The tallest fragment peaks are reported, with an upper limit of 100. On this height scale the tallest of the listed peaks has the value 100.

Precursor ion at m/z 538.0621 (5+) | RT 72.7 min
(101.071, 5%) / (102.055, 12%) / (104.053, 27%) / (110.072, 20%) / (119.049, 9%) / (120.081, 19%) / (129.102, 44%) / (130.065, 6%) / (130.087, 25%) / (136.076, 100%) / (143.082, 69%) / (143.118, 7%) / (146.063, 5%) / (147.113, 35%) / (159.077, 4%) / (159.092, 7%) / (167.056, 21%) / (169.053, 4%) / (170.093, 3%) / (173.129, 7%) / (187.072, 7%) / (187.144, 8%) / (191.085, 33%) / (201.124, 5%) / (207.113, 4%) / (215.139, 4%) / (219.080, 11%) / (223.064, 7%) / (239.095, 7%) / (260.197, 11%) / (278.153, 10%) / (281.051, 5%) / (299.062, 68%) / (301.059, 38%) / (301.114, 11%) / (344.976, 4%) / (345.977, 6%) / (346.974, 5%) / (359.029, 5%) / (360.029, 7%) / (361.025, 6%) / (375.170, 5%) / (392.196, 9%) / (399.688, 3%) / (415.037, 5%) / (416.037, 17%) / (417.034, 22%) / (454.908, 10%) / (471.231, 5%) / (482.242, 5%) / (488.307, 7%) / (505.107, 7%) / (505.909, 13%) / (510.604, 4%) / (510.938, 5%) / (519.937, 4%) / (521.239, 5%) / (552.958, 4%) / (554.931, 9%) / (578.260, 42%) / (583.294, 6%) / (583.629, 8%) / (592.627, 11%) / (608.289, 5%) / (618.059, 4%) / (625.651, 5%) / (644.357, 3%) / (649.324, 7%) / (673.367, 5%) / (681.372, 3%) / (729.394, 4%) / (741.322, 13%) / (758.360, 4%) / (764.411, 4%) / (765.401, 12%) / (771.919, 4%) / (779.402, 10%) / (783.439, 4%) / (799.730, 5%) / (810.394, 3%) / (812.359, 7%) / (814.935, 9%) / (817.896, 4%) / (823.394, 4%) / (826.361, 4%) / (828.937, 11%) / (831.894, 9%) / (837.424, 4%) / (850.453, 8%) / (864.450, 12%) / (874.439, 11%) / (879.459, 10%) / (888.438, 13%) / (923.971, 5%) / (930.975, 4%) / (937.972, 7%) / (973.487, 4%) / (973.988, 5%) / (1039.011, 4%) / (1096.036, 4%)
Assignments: 147.113 y1, 278.153 y2, 392.196 y3, 521.239 y4, 578.260 y5, 741.322 y6, 812.359 y7, 810.394 y13++, 583.294 y14+++, 930.975 y15++, 799.730 y19+++, 219.080 b2, 826.361 b7, 758.360 b12++, 505.909 b12+++, 831.894 b13++, 554.931 b13+++, 888.438 b14++, 592.627 b14+++, 937.972 b15++, 625.651 b15+++, 973.487 b16++, 649.324 b16+++, 129.102 y1-H2O, 130.087 y1-NH3, 375.170 y3-NH3, 191.085 a2, 159.077 int. GE-CO, 187.072 int. GE, 301.114 int. GEN, 471.231 int. AENR, 101.071 Imm-Q, 102.055 Imm-E, 104.053 Imm-M, 110.072 Imm-H, 120.081 Imm-F, 136.076 Imm-Y, 583.629 y14+++ iso1, 973.988 b16++ iso1
Possible identities: {"SMAENRHLQYERFIVAYGENMK": "very strong"}
Mass error: -1.9 ppm
Matched intensity: 50%
Backbone bonds with an ion: 15 of 21
Protein: Thiol S-methyltransferase TMT1B (Tmt1b, Q9DD20)
Location: 110-131
Taxon: Mus musculus
Neutral mass: 2685.274 Da
Order not shown by the fragments: S1-M2, E4-H7, Y10-R12

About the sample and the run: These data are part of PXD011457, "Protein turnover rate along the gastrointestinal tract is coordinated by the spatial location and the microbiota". The sample analysed here came from Mus musculus. The sample: fraction: SAX fraction pH 3. Protein cleavage by trypsin. Method used for fragmentation: HCD.